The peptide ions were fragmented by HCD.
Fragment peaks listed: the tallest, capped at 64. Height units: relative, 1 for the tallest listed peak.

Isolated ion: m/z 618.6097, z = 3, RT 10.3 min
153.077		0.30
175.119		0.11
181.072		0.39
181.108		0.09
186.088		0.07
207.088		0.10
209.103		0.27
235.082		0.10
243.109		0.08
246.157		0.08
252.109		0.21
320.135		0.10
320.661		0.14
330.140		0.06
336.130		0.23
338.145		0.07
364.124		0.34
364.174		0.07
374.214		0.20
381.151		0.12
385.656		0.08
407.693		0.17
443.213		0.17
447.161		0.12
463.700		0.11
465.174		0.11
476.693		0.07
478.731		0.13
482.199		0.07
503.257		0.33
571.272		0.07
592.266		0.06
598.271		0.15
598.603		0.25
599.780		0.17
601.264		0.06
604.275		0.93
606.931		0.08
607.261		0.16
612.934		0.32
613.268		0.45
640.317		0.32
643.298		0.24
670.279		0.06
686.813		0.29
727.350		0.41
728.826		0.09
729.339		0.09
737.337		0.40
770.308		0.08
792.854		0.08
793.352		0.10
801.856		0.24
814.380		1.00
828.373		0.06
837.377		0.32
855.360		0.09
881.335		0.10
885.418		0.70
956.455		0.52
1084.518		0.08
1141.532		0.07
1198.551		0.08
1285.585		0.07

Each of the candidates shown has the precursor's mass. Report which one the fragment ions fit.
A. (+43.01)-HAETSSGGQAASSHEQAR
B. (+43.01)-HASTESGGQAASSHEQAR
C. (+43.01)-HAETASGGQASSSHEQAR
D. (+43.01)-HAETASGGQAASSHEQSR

A. b and y ions matched to peaks: 31 for A, 27 for B, 18 for C and 9 for D.

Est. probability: 99%
Ion assignments: {"153.077": "a1", "175.119": "y1", "181.072": "b1", "186.088": "int GQ", "243.109": "int GGQ", "246.157": "y2", "252.109": "b2", "320.661": "y5²⁺", "330.140": "int SGGQ", "364.174": "y6²⁺", "374.214": "y3", "381.151": "b3", "385.656": "b8²⁺", "407.693": "y7²⁺", "443.213": "y8²⁺", "476.693": "b10-NH3²⁺", "478.731": "y9²⁺", "482.199": "b4", "503.257": "y4", "571.272": "y11²⁺", "599.780": "y12²⁺", "612.934": "parent-NH3³⁺", "613.268": "parent-NH3³⁺ iso1", "640.317": "y5", "643.298": "y13²⁺", "686.813": "y14²⁺", "727.350": "y6", "728.826": "y15-NH3²⁺", "737.337": "y15²⁺", "770.308": "b8", "792.854": "y16-H2O²⁺", "793.352": "y16-NH3²⁺", "801.856": "y16²⁺", "814.380": "y7", "828.373": "y17-H2O²⁺", "837.377": "y17²⁺", "881.335": "b9-NH3", "885.418": "y8", "956.455": "y9", "1084.518": "y10", "1141.532": "y11", "1198.551": "y12", "1285.585": "y13"}